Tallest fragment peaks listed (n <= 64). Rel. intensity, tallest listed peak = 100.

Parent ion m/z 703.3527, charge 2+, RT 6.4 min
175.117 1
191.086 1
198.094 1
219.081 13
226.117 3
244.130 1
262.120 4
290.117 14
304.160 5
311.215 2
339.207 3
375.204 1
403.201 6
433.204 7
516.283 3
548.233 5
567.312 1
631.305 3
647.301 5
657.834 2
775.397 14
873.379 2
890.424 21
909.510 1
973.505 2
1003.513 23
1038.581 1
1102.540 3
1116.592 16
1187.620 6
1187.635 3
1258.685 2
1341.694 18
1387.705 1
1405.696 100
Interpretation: M(+15.99)AALIDKVDEER (0.99)
PTMs: oxidation on M1
Calculated mass: 1404.6919 Da
Cleavages seen: 11 of 11
Source protein: Troponin I2, fast skeletal type (A0A8P4K913)
Residues: 56-67
Protein's organism: Dicentrarchus labrax
Observed mass: 1404.691 Da
Marked peaks: 175.117 y1+ | 191.086 a2+ | 219.081 b2+ | 226.117 b3-CH4SO+ | 244.130 int(DK) | 262.120 a3+ | 290.117 b3+ | 304.160 y2+ | 375.204 a4+ | 403.201 b4+ | 433.204 y3+ | 516.283 b5+ | 548.233 y4+ | 567.312 b6-CH4SO+ | 631.305 b6+ | 647.301 y5+ | 775.397 y6+ | 873.379 y7-NH3+ | 890.424 y7+ | 909.510 b9-CH4SO+ | 973.505 b9+ | 1003.513 y8+ | 1102.540 b10+ | 1116.592 y9+ | 1187.620 y10+ | 1258.685 y11+ | 1405.696 prec+

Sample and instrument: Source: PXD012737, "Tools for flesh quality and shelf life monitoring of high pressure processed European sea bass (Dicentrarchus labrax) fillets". The sample was taken from Dicentrarchus labrax. Conditions of this sample: run type: pooled QC. Enzyme: trypsin. Measured on TripleTOF 5600.